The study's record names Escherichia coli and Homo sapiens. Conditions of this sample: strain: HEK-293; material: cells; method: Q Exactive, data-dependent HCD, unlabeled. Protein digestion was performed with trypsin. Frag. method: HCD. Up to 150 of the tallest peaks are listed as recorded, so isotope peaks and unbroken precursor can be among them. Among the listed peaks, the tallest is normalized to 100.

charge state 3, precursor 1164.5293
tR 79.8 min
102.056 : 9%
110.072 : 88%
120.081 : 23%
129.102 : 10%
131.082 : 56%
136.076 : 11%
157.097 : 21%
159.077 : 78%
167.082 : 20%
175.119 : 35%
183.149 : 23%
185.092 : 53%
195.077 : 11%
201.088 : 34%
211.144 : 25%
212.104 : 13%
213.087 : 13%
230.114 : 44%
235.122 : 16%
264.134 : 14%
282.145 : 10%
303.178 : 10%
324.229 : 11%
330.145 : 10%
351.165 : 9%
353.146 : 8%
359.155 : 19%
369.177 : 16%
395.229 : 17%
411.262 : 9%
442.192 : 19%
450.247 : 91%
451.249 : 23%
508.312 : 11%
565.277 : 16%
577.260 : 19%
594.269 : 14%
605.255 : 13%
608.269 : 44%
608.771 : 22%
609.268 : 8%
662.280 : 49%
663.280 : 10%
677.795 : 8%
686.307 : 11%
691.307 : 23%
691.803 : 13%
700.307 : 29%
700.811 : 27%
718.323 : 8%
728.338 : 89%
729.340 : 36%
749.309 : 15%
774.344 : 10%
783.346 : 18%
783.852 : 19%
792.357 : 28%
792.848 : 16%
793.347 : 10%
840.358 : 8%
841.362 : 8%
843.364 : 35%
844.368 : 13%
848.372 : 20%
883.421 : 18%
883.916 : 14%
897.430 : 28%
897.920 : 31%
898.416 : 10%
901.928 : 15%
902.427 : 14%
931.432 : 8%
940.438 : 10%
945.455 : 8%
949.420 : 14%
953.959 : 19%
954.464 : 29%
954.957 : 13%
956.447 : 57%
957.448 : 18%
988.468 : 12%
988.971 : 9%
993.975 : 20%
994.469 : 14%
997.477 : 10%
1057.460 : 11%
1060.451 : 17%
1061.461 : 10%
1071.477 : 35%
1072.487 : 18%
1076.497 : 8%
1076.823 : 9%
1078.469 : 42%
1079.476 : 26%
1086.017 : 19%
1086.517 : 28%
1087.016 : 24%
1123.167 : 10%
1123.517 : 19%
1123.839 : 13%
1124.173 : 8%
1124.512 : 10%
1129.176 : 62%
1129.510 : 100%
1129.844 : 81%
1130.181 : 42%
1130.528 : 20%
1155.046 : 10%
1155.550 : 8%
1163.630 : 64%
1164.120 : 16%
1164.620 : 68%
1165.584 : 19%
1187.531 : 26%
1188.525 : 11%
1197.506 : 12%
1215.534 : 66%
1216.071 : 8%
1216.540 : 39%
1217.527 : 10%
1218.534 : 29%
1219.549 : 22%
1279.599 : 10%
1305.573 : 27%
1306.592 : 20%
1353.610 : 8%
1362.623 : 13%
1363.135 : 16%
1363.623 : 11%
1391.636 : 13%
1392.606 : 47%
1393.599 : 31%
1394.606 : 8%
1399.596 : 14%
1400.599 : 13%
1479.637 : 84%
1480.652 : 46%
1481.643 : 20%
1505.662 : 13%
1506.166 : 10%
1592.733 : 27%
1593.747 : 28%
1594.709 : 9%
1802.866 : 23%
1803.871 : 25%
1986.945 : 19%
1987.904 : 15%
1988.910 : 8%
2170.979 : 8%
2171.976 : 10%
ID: unknown
Neutral mass: 3490.566 Da